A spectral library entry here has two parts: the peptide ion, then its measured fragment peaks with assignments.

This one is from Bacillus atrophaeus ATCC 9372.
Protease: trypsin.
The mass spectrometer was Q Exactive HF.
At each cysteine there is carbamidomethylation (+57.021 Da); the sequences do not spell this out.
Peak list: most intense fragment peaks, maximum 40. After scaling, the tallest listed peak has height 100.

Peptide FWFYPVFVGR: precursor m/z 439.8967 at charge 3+
97.0655 [24%]
107.5890 [16%]
114.0915 [77%]
119.0852 [36%]
120.0808 [67%] [Imm-F]
123.3371 [14%]
129.1022 [20%]
158.0932 [18%] [y(1)-NH3]
160.6696 [17%]
161.5101 [17%]
167.5579 [17%]
169.0860 [21%]
175.1192 [26%] [y(1)]
232.1392 [21%] [y(2)]
252.8034 [17%]
256.6790 [14%]
266.8166 [15%]
303.1772 [28%]
331.2052 [26%] [y(3)]
334.1543 [26%] [b(2)]
337.6627 [100%]
421.8335 [27%]
464.7071 [21%]
478.2743 [77%] [y(4)]
481.2214 [32%] [b(3)]
574.3274 [51%]
638.3970 [16%]
689.1897 [18%]
1335.0630 [20%]
Estimated probability: 99%

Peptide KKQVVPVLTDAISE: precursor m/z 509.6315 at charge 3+
115.0868 [7%]
120.0807 [77%]
129.1022 [100%] [b(2)^2+]
130.0495 [12%] [y(1)-H2O]
136.0755 [35%]
147.1128 [9%]
148.0600 [77%] [y(1)]
157.1332 [14%]
169.1329 [19%] [int. VP-CO]
173.1279 [11%]
175.1191 [25%]
183.1484 [10%]
189.0863 [7%]
197.1279 [26%] [int. VP]
217.0810 [29%] [y(2)-H2O]
228.1694 [7%]
233.1275 [23%]
235.0918 [95%] [y(2)]
261.1233 [21%]
288.1177 [8%] [int. TDA]
310.2113 [14%] [int. PVL]
347.2031 [11%]
388.2292 [48%]
395.6767 [12%]
501.3135 [29%]
526.2844 [12%] [int. PVLTD]
545.8315 [7%] [b(10)-H2O^2+]
554.8404 [21%] [b(10)^2+]
558.3345 [75%]
576.3570 [10%]
583.3895 [25%] [b(5)]
590.3557 [13%] [b(11)^2+]
705.4002 [18%]
779.5133 [7%] [b(7)]
790.3466 [8%]
822.4126 [7%]
876.4622 [10%]
1022.5009 [8%]
1039.5220 [12%]
1179.6947 [12%] [b(11)]
Estimated probability: 99%